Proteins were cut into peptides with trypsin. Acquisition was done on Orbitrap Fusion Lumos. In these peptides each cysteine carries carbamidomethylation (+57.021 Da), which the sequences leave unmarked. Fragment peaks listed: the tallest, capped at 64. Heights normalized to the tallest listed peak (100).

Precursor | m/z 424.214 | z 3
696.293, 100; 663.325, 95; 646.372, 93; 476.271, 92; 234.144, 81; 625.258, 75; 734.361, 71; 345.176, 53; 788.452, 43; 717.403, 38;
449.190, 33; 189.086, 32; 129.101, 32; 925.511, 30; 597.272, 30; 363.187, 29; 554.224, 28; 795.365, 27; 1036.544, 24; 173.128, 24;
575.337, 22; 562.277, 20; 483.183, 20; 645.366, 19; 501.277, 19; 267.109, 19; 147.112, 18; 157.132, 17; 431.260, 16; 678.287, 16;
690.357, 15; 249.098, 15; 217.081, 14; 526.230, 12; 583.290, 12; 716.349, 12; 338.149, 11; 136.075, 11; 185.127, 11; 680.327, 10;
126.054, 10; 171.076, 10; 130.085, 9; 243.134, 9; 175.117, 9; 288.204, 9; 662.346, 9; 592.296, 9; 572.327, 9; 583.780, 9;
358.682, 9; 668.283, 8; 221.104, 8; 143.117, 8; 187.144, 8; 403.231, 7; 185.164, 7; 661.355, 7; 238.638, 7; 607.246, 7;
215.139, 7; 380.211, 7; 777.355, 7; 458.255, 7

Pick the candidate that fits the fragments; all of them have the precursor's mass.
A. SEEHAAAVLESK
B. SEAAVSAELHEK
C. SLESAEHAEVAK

A
Totals of matched b and y ions: 17 for A, 3 for B and 2 for C.

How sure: very high
Peak annotations: 129.10 is y1-H2O | 130.09 is y1-NH3 | 147.11 is y1 | 189.09 is a2 | 215.14 is int LE-CO | 217.08 is b2 | 234.14 is y2 | 238.64 is y4++ | 243.13 is int LE | 249.10 is int EH-H2O | 267.11 is int EH | 345.18 is y3-H2O | 363.19 is y3 | 458.26 is y4-H2O | 476.27 is y4 | 483.18 is b4 | 554.22 is b5 | 575.34 is y5 | 583.29 is y11-H2O++ | 583.78 is y11-NH3++ | 592.30 is y11++ | 607.25 is b6-H2O | 625.26 is b6 | 646.37 is y6 | 678.29 is b7-H2O | 696.29 is b7 | 717.40 is y7 | 777.36 is b8-H2O | 788.45 is y8 | 795.37 is b8 | 925.51 is y9 | 1036.54 is y10-H2O